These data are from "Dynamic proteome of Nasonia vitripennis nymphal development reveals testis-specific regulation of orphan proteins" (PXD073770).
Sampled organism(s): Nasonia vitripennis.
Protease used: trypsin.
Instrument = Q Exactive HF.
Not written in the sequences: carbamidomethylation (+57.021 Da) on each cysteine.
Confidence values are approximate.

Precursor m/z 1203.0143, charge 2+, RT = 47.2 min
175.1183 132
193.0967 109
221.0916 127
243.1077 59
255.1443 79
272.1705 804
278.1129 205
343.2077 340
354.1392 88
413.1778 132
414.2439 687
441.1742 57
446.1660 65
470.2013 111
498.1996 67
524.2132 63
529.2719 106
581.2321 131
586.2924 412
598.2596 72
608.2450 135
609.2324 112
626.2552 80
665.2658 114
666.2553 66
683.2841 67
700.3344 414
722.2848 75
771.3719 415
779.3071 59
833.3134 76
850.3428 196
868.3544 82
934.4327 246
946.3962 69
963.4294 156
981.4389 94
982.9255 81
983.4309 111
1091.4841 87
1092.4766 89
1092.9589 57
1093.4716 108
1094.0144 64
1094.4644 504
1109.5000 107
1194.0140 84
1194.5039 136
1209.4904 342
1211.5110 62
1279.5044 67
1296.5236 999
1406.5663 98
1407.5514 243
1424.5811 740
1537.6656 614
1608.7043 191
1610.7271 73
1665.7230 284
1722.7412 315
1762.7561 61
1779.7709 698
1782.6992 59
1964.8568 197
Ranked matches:
* GYGYGQGGGALQSDCYANGDAAPR 99%
Modified residues: only the fixed ones; Chemical formula: C100H145N31O37S; Monoisotopic mass: 2404.0138 Da; Mass error: +0.1 ppm; Explained intensity: 93%; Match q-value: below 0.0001; Measured neutral mass: 2404.014 Da; Order taken from the database: G1-Y2
Fragment assignments: y1 at 175.1183, y2 at 272.1705, y3 at 343.2077, y4 at 414.2439, y5 at 529.2719, y6 at 586.2924, y7 at 700.3344, y8 at 771.3719, y9 at 934.4327, y10 at 1094.4644, y11 at 1209.4904, y12 at 1296.5236, y13 at 1424.5811, y14 at 1537.6656, y15 at 1608.7043, y16 at 1665.7230, y17 at 1722.7412, y18 at 1779.7709, y20 at 1964.8568, y20++ at 982.9255, y22++ at 1092.9589, b2 at 221.0916, b3 at 278.1129, b4 at 441.1742, b5 at 498.1996, b6 at 626.2552, b10 at 868.3544, b11 at 981.4389, b12 at 1109.5000, y2-NH3 at 255.1443, y12-NH3 at 1279.5044, y13-H2O at 1406.5663, y13-NH3 at 1407.5514, b6-H2O at 608.2450, b6-NH3 at 609.2324, b7-H2O at 665.2658, b7-NH3 at 666.2553, b8-H2O at 722.2848, b9-H2O at 779.3071, b10-H2O at 850.3428, b11-H2O at 963.4294, b12-H2O at 1091.4841, b12-NH3 at 1092.4766, a2 at 193.0967, a4 at 413.1778, a5 at 470.2013, a6 at 598.2596, precursor-H2O++ at 1194.0140, precursor-NH3++ at 1194.5039, int. GQG at 243.1077, y20++ iso1 at 983.4309, b12-NH3 iso1 at 1093.4716